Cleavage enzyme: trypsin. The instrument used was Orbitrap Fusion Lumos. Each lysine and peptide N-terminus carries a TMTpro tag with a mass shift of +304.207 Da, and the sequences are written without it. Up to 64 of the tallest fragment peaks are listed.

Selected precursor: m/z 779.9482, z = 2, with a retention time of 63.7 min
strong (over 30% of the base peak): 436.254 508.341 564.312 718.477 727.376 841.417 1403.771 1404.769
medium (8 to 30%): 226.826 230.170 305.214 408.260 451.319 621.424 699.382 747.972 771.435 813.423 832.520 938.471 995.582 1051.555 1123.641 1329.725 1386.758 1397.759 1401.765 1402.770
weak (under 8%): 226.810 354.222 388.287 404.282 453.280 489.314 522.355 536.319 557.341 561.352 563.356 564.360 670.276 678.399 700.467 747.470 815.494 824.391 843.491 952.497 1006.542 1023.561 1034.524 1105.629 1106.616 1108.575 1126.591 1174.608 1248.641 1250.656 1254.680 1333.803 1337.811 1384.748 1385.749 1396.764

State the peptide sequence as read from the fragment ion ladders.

Precursor neutral mass is 1557.882 Da (m/z 779.9482, charge state 2+).

y series, C-terminal residue first, counted from water plus a proton (19.018):
y1 451.319: +432.301 = K(+304.21)
y2 508.341: +57.022 = G
y3 621.424: +113.083 = L/I
y4 718.477: +97.053 = P
y5 832.520: +114.043 = N
y6 995.582: +163.062 = Y
y7 1123.641: +128.059 = Q
The last y ion falls 435.25 short of MH+, which corresponds to M with the terminal +304.21

b series, read from the N-terminus, beginning at a proton (1.007):
b1 436.254: +435.247 = M with the terminal +304.21
b2 564.312: +128.058 = Q
b3 727.376: +163.064 = Y
b4 841.417: +114.041 = N
b5 938.471: +97.054 = P
b6 1051.555: +113.084 = L/I
b7 1108.575: +57.020 = G
Whole peptide (MH+, less water) minus the last b ion: 432.30 = K(+304.21)

The peptide matched here is MQYNPLGK; its mass is calculated as 1557.883 Da. The ladders do not distinguish L from I.

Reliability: 99%
Interpreted peaks:
ion	m/z
y_1 +K	451.319
y_2 +G	508.341
y_3 +L	621.424
y_4 +P	718.477
y_5 +N	832.520
y_6 +Y	995.582
y_7 +Q	1123.641
b_1 +M	436.254
b_2 +Q	564.312
b_3 +Y	727.376
b_4 +N	841.417
b_5 +P	938.471
b_6 +L	1051.555
b_7 +G	1108.575
y_4-H2O	700.467
y_5-NH3	815.494
y_7-NH3	1106.616
b_4-NH3	824.391
b_6-NH3	1034.524
a_1	408.260
a_2	536.319
a_3	699.382
a_4	813.423
a_6	1023.561
precursor-NH3²⁺	771.435
cleaved tag	305.214